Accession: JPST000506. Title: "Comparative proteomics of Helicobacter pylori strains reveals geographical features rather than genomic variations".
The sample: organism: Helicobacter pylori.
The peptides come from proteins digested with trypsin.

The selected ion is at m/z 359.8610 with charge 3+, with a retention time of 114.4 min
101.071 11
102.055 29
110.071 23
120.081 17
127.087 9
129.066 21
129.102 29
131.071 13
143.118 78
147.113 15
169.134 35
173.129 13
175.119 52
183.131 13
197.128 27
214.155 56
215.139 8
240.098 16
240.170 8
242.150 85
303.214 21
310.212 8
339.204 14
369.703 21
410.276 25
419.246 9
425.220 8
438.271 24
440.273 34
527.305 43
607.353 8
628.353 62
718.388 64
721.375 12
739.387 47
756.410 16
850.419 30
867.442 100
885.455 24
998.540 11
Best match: NEVQNAFKK
Confidence: strong
Modifications: none
Precursor error: -0.3 ppm
Precursor neutral mass: 1076.561 Da
Residues whose order the peaks leave open: N1-Q4, N5-K8
Matched peaks: y1 +K = 147.113; y5 = 607.353; y1-18 = 129.102; y6-17 = 718.388; Q immonium = 101.071; E immonium = 102.055; F immonium = 120.081